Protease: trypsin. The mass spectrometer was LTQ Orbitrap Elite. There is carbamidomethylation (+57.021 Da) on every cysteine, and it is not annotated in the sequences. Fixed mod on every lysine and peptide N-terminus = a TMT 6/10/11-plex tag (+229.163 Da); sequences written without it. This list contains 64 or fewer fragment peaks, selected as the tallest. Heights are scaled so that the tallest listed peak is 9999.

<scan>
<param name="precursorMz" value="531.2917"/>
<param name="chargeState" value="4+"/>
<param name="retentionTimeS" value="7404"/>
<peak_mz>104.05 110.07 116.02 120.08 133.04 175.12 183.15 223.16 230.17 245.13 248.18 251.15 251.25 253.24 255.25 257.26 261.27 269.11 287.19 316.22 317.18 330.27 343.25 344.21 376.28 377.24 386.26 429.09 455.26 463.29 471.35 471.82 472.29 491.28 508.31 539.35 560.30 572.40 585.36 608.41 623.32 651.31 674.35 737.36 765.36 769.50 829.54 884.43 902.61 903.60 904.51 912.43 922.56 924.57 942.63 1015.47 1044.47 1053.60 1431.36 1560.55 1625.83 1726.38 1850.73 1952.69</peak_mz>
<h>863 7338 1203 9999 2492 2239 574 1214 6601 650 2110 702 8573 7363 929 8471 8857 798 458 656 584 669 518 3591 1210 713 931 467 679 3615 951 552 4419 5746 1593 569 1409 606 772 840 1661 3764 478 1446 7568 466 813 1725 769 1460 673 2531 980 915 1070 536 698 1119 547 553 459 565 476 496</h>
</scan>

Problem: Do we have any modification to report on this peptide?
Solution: No modifications to list.

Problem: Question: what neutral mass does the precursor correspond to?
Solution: By the relation M = (m/z − 1.00728) × 4, M is 2121.138 Da.

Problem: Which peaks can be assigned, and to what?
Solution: 175.12 is y1, 472.29 is y4, 829.54 is y5, 942.63 is y6, 471.82 is y6^2+, 287.19 is b1, 344.21 is b2, 491.28 is b3, 651.31 is b4, 765.36 is b5, 912.43 is b6, 245.13 is y2-NH3, 455.26 is y4-NH3, 316.22 is a2, 463.29 is a3, 623.32 is a4, 737.36 is a5, 884.43 is a6, 223.16 is internal HL-CO, 251.15 is internal HL, 269.11 is internal MH, 471.35 is internal LK, 608.41 is internal HLK, 104.05 is Imm-M, 110.07 is Imm-H, 120.08 is Imm-F, 133.04 is Imm-C(cam), 230.17 is tag ion

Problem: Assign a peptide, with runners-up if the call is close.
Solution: {"GGFCNFMHLKPISR": "99%"}

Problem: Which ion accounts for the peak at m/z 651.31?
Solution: Assignment for m/z 651.31: b4, i.e. the first 4 residues (GGFC), charge 1+.

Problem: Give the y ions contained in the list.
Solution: y1, y4, y5 and y6.

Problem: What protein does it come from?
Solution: Splicing factor U2AF 35 kDa subunit (MGAL_10B018936, A0A8B6ECS1), residues 195 to 208.

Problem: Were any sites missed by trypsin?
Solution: None present.